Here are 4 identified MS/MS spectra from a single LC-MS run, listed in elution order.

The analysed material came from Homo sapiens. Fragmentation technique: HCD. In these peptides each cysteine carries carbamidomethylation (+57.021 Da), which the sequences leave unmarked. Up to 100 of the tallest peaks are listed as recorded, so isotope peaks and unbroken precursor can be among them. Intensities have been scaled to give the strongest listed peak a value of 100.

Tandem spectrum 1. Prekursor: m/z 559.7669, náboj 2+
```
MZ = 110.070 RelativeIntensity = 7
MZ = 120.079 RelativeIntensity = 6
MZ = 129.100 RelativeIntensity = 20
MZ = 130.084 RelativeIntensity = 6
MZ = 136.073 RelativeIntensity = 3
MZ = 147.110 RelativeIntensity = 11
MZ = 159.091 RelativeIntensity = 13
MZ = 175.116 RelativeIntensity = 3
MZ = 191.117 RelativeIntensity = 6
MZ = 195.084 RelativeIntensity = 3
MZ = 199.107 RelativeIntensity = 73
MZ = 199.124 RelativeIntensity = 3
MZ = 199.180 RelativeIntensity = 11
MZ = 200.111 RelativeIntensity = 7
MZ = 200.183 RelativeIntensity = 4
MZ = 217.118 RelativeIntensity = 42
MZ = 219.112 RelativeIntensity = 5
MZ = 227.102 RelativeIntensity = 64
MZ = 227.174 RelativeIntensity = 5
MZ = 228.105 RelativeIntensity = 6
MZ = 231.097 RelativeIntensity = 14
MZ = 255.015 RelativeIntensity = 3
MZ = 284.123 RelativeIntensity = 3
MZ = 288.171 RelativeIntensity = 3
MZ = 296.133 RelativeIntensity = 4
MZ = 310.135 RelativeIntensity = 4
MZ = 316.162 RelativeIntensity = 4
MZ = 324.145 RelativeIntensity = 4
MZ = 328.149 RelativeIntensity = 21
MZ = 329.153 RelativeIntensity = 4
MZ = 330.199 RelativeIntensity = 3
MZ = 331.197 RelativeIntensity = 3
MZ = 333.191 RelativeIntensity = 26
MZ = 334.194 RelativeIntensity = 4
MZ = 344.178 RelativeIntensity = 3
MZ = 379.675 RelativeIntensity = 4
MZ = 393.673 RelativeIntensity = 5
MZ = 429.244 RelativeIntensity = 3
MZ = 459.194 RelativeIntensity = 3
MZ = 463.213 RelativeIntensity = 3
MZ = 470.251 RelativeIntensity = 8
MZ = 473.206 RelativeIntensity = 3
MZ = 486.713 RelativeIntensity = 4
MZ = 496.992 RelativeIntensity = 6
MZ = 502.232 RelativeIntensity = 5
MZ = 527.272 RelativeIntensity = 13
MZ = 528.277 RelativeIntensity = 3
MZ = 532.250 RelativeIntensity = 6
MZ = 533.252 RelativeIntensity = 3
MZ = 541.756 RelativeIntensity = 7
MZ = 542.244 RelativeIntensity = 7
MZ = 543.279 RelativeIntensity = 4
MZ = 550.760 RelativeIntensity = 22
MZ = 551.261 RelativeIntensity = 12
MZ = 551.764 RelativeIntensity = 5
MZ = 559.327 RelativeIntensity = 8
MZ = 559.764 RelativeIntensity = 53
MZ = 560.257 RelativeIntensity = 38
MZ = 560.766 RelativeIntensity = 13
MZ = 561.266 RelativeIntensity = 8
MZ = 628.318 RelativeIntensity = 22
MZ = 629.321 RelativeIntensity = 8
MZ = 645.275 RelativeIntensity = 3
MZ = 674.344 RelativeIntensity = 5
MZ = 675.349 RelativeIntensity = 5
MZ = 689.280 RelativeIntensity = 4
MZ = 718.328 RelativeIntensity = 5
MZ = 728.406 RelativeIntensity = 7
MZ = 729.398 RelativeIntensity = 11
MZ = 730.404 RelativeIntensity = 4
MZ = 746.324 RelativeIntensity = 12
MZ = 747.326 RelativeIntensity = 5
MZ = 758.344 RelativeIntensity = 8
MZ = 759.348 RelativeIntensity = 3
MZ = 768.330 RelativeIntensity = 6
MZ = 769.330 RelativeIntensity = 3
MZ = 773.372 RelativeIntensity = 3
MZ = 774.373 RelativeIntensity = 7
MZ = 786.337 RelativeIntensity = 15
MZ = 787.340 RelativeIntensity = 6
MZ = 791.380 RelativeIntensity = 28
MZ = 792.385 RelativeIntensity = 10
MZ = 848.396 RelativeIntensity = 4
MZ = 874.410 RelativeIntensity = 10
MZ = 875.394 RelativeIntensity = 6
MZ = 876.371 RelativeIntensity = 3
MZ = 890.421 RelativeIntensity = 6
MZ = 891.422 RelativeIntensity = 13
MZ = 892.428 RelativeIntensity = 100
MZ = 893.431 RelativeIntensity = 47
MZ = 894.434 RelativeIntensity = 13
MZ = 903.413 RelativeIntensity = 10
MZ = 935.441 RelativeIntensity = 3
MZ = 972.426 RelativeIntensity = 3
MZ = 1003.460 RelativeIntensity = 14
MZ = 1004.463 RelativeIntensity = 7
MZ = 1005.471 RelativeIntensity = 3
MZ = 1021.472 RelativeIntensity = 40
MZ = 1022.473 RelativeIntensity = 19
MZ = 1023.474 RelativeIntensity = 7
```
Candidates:
1. PETYTGHWK (0.99)
Monoisotopic mass: 1117.5193 Da | From protein: tRNA (uracil-5-)-methyltransferase homolog A (TRMT2A, Q8IZ69)
Labelled peaks: 110.070 [imm. H], 129.100 [y1-H2O], 130.084 [y1-NH3], 136.073 [imm. Y], 147.110 [y1], 159.091 [imm. W], 199.107 [a2], 200.111 [a2 isotope], 227.102 [b2], 228.105 [b2 isotope], 231.097 [internal-ET], 296.133 [internal-TGH], 310.135 [b3-H2O], 316.162 [y2-NH3], 324.145 [internal-HW], 328.149 [b3], 329.153 [b3 isotope], 333.191 [y2], 334.194 [y2 isotope], 393.673 [b7 2+], 459.194 [internal-YTGH], 470.251 [y3], 473.206 [b4-H2O], 486.713 [b8 2+], 502.232 [y8-H2O 2+], 527.272 [y4], 528.277 [y4 isotope], 550.760 [precursor-H2O 2+], 551.261 [precursor-H2O 2+ isotope], 551.764 [precursor-H2O 2+ 2nd isotope], 559.764 [precursor 2+], 628.318 [y5], 629.321 [y5 isotope], 758.344 [a7], 759.348 [a7 isotope], 768.330 [b7-H2O], 769.330 [b7-H2O isotope], 773.372 [y6-H2O], 786.337 [b7], 787.340 [b7 isotope], 791.380 [y6], 792.385 [y6 isotope], 874.410 [y7-H2O], 875.394 [y7-NH3], 892.428 [y7], 893.431 [y7 isotope], 894.434 [y7 2nd isotope], 972.426 [b8], 1003.460 [y8-H2O], 1004.463 [y8-H2O isotope], 1005.471 [y8-H2O 2nd isotope], 1021.472 [y8], 1022.473 [y8 isotope], 1023.474 [y8 2nd isotope]

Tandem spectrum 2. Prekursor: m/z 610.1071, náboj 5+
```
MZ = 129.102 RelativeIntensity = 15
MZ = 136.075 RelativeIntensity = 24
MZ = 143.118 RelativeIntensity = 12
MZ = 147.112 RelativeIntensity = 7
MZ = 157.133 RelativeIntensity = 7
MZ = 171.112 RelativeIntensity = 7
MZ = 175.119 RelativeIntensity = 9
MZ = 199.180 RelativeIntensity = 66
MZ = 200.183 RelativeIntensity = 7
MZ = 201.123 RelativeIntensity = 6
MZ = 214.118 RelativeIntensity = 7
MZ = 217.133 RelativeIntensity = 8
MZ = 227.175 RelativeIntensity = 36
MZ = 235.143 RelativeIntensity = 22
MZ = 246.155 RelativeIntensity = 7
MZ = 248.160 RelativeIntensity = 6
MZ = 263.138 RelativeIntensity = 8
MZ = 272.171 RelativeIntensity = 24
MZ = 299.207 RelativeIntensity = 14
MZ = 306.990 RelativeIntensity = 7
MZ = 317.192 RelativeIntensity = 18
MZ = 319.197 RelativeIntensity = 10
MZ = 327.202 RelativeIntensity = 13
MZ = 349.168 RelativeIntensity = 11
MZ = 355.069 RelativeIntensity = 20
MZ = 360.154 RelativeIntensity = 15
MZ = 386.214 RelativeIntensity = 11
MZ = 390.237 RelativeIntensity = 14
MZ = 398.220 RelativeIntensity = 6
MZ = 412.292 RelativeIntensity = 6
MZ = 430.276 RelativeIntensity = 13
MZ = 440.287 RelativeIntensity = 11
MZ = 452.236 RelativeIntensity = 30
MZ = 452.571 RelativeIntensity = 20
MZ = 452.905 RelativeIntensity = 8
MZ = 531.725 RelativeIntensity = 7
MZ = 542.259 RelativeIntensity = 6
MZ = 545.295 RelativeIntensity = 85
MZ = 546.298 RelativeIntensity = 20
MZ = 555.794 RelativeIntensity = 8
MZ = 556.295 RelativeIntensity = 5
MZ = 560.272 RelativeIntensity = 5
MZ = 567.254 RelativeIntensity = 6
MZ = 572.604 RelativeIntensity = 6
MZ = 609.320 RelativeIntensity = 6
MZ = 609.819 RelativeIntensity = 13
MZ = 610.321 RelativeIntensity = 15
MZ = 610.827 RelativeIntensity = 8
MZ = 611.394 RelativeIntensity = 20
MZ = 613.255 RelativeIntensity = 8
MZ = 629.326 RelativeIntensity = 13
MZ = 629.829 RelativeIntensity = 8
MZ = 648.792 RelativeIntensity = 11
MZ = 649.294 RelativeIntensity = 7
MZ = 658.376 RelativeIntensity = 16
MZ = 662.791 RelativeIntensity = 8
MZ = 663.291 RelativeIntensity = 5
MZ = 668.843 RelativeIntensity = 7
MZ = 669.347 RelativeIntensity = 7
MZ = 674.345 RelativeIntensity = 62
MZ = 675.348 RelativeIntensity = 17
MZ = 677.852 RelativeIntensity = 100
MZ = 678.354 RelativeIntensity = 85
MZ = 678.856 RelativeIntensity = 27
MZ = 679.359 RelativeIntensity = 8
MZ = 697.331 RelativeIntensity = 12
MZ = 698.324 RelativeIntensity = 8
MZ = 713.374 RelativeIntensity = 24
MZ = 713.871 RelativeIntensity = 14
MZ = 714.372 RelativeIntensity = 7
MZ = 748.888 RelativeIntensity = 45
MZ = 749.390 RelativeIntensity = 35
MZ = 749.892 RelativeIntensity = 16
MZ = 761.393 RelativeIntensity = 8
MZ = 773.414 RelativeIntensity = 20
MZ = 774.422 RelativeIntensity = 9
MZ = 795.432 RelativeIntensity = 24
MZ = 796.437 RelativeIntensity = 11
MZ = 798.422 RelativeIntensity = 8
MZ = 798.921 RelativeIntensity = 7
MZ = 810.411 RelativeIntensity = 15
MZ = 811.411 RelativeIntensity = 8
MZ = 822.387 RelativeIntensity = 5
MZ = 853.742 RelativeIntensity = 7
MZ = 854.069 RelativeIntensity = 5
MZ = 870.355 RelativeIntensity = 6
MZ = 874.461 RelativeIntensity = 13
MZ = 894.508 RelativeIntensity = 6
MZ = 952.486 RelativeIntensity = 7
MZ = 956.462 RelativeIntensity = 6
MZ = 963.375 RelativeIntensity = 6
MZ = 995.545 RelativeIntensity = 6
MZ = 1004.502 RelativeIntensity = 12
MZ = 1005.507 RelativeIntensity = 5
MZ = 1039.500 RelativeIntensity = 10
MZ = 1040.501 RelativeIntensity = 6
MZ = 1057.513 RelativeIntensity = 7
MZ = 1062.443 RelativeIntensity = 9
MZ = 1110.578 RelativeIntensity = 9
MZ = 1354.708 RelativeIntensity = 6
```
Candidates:
1. [+42.0106]-GCRLGKYKGGTCAVAAPFDTVHIPEATK (0.98)
Monoisotopic mass: 3045.5164 Da | From protein: tRNA (uracil-5-)-methyltransferase homolog A (TRMT2A, Q8IZ69)
Labelled peaks: 129.102 [y1-H2O], 136.075 [imm. Y], 147.112 [y1], 248.160 [y2], 299.207 [internal-LGK], 319.197 [y3], 360.154 [internal-PFD], 398.220 [y7 2+], 452.236 [y12 3+], 452.571 [y12 3+ isotope], 452.905 [y12 3+ 2nd isotope], 545.295 [y5], 546.298 [y5 isotope], 555.794 [y10 2+], 556.295 [y10 2+ isotope], 560.272 [internal-PFDTV], 629.326 [y11 2+], 629.829 [y11 2+ isotope], 658.376 [y6], 668.843 [y12-H2O 2+], 669.347 [y12-H2O 2+ isotope], 677.852 [y12 2+], 678.354 [y12 2+ isotope], 678.856 [y12 2+ 2nd isotope], 679.359 [y12 2+ 3rd isotope], 697.331 [internal-PFDTVH], 713.374 [y13 2+], 713.871 [y13 2+ isotope], 714.372 [y13 2+ 2nd isotope], 748.888 [y14 2+], 749.390 [y14 2+ isotope], 749.892 [y14 2+ 2nd isotope], 795.432 [y7], 796.437 [y7 isotope], 798.422 [y15 2+], 798.921 [y15 2+ isotope], 894.508 [y8], 995.545 [y9], 1110.578 [y10], 1354.708 [y12]

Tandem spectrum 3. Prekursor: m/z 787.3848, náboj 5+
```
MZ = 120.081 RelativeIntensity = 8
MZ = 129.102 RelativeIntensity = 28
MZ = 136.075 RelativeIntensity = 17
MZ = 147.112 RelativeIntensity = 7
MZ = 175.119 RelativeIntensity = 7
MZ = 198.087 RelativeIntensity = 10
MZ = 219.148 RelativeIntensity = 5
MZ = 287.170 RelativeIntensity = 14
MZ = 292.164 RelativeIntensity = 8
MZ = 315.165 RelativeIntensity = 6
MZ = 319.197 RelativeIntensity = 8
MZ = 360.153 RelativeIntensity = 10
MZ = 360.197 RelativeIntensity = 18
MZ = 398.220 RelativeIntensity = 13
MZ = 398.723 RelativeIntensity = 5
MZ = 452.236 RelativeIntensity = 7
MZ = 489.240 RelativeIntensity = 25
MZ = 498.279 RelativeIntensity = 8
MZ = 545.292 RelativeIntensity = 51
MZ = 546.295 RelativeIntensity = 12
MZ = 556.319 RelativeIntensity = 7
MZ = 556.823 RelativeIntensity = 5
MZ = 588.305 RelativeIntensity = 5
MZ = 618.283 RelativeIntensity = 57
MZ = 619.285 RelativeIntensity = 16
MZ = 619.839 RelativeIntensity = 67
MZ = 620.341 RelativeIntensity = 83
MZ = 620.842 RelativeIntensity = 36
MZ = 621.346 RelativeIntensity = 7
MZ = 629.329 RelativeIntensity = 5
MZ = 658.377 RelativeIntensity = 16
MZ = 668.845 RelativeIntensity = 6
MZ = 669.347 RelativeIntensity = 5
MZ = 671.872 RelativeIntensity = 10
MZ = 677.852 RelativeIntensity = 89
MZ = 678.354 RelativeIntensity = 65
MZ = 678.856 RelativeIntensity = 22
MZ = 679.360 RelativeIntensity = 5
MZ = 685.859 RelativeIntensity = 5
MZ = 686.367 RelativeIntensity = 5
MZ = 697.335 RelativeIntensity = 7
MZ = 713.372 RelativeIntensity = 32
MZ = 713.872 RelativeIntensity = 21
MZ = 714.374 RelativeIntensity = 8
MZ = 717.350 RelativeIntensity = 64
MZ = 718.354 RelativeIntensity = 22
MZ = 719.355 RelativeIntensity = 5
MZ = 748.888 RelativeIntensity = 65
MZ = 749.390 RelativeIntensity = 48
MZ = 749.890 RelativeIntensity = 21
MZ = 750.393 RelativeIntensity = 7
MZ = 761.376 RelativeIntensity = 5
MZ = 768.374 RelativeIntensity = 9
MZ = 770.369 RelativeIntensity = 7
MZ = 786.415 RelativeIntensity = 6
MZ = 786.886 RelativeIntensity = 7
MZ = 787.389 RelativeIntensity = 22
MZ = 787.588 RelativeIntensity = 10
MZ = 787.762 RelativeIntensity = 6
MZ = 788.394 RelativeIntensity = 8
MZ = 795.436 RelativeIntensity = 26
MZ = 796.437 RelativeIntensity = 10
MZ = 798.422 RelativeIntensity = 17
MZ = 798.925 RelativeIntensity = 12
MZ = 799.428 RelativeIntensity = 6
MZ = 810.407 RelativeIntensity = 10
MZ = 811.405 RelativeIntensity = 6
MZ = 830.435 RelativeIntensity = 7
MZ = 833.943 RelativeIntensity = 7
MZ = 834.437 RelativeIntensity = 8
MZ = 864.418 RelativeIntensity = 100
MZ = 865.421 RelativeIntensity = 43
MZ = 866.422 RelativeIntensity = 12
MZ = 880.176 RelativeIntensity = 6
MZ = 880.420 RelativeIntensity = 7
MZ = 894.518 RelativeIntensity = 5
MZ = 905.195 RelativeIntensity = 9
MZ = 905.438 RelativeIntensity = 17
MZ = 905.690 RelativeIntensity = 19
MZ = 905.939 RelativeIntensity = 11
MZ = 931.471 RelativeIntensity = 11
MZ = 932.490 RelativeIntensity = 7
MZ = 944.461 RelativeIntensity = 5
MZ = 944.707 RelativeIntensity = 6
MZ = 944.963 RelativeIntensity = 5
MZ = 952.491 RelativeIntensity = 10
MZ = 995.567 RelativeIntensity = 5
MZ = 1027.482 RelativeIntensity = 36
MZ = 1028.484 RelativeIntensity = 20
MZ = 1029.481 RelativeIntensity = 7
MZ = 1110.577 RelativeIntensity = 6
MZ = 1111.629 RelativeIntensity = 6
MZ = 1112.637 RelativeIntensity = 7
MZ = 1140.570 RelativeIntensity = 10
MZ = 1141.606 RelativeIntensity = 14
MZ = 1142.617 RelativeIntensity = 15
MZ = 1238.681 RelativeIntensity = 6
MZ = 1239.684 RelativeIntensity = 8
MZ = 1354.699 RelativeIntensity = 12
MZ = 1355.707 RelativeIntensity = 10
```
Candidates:
1. [+42.0106]-GVDGEDNTVGCRLGKYKGGTCAVAAPFDTVHIPEATK (0.90)
Monoisotopic mass: 3931.8833 Da | From protein: tRNA (uracil-5-)-methyltransferase homolog A (TRMT2A, Q8IZ69)
Labelled peaks: 120.081 [imm. F], 129.102 [y1-H2O], 136.075 [imm. Y], 147.112 [y1], 315.165 [internal-NTV], 319.197 [y3], 360.153 [internal-PFD], 398.220 [y7 2+], 398.723 [y7 2+ isotope], 452.236 [y12 3+], 498.279 [y9 2+], 545.292 [y5], 546.295 [y5 isotope], 629.329 [y11 2+], 658.377 [y6], 668.845 [y12-H2O 2+], 669.347 [y12-H2O 2+ isotope], 677.852 [y12 2+], 678.354 [y12 2+ isotope], 678.856 [y12 2+ 2nd isotope], 679.360 [y12 2+ 3rd isotope], 713.372 [y13 2+], 713.872 [y13 2+ isotope], 714.374 [y13 2+ 2nd isotope], 748.888 [y14 2+], 749.390 [y14 2+ isotope], 749.890 [y14 2+ 2nd isotope], 750.393 [y14 2+ 3rd isotope], 795.436 [y7], 796.437 [y7 isotope], 798.422 [y15 2+], 798.925 [y15 2+ isotope], 799.428 [y15 2+ 2nd isotope], 833.943 [y16 2+], 905.438 [y17-NH3 2+], 905.939 [y17-NH3 2+ isotope], 1110.577 [y10], 1354.699 [y12], 1355.707 [y12 isotope]

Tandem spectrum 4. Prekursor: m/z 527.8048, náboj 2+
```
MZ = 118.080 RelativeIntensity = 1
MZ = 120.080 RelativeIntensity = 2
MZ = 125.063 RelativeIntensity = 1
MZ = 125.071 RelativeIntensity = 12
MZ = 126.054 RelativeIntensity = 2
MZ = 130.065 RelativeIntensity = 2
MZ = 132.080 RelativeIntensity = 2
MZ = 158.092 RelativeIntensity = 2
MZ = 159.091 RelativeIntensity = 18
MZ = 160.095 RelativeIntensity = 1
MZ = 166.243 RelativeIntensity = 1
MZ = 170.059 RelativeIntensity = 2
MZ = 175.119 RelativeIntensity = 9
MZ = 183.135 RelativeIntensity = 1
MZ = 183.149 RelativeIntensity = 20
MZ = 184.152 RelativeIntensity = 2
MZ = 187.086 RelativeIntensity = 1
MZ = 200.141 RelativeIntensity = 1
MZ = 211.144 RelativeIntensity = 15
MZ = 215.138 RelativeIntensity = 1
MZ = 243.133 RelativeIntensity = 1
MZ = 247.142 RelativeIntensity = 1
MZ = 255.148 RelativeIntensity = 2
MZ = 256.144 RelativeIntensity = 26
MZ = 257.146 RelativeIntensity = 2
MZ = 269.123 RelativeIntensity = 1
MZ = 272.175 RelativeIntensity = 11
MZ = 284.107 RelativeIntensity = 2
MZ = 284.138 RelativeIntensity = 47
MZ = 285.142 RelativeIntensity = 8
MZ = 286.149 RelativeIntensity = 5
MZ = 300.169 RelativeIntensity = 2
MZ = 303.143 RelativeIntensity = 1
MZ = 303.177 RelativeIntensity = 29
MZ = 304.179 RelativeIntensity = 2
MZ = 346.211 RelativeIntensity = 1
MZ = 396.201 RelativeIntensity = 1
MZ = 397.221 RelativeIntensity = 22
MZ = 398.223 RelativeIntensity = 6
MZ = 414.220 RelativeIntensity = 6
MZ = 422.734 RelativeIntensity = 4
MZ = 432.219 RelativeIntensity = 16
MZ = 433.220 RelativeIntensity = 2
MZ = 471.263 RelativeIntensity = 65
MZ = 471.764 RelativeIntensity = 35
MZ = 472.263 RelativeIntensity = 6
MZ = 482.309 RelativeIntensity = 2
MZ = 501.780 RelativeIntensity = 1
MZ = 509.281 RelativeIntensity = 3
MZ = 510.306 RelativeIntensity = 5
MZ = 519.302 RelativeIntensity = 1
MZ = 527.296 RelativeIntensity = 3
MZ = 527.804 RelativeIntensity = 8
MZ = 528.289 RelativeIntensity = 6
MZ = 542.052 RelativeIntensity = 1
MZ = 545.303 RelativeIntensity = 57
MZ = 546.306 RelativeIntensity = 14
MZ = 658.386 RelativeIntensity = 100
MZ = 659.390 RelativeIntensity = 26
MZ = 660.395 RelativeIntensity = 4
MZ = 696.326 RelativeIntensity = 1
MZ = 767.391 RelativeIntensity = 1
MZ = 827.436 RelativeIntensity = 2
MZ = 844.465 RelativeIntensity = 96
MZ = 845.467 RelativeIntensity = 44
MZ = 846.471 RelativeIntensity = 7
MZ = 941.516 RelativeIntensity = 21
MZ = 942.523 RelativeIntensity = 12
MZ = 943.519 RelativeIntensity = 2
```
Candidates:
1. LPWLLEQR (0.99)
Monoisotopic mass: 1053.5971 Da | From protein: tRNA (uracil-5-)-methyltransferase homolog A (TRMT2A, Q8IZ69)
Labelled peaks: 158.092 [y1-NH3], 159.091 [imm. W], 160.095 [imm. W isotope], 175.119 [y1], 183.149 [a2], 184.152 [a2 isotope], 211.144 [b2], 215.138 [internal-LE-CO], 243.133 [internal-LE], 256.144 [internal-PW-CO], 257.146 [internal-PW-CO isotope], 272.175 [internal-WL-CO], 284.138 [internal-PW], 285.142 [internal-PW isotope], 286.149 [y2-NH3], 300.169 [internal-WL], 303.177 [y2], 304.179 [y2 isotope], 397.221 [b3], 398.223 [b3 isotope], 414.220 [y6-NH3 2+], 422.734 [y6 2+], 432.219 [y3], 433.220 [y3 isotope], 471.263 [y7 2+], 471.764 [y7 2+ isotope], 472.263 [y7 2+ 2nd isotope], 482.309 [a4], 510.306 [b4], 527.296 [y4-H2O], 527.804 [precursor 2+], 545.303 [y4], 546.306 [y4 isotope], 658.386 [y5], 659.390 [y5 isotope], 660.395 [y5 2nd isotope], 827.436 [y6-NH3], 844.465 [y6], 845.467 [y6 isotope], 846.471 [y6 2nd isotope], 941.516 [y7], 942.523 [y7 isotope], 943.519 [y7 2nd isotope]